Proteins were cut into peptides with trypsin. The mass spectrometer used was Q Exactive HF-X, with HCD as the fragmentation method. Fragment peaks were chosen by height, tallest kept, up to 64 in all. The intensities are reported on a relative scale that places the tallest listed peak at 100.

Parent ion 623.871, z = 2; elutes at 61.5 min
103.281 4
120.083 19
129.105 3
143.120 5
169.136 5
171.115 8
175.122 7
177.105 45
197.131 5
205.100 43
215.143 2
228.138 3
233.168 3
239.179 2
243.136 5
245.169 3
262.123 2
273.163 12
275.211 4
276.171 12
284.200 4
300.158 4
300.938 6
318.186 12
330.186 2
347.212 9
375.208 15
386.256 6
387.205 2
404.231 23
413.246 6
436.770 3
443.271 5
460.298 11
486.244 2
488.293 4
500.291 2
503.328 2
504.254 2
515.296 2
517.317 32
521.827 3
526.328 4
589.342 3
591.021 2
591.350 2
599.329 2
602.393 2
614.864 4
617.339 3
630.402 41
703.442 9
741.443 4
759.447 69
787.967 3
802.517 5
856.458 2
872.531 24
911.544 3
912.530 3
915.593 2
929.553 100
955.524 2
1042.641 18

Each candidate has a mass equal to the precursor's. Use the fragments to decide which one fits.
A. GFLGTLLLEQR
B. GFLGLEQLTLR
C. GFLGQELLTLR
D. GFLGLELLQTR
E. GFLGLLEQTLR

D
How many b and y ions match? 9 for A, 12 for B, 8 for C, 15 for D and 11 for E.

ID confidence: 99%
Ion assignments: y1 175.122, y2 276.171, y3 404.231, y4 517.317, y5 630.402, y6 759.447, y7 872.531, y7^2 436.770, y8 929.553, y9 1042.641, y9^2 521.827, b2 205.100, b3 318.186, b4 375.208, b5 488.293, b6 617.339, y3-NH3 387.205, y4-NH3 500.291, y6-H2O 741.443, y8-H2O 911.544, y8-NH3 912.530, b6-H2O 599.329, a2 177.105, a4 347.212, a5 460.298, a6 589.342, p-H2O^2 614.864, LG-CO internal 143.120, LG internal 171.115, LE-CO internal 215.143, LE internal 243.136, LGL internal 284.200, GLE internal 300.158, LGLE internal 413.246, imm F 120.083
Likely interfering peptide: VPVATGSLTELVTVLDKK, 3+, precursor 624.04. Ions: b2 197.131, y2 275.211, y4 503.328, y5 602.393, y6 703.442, y7 802.517, b10 955.524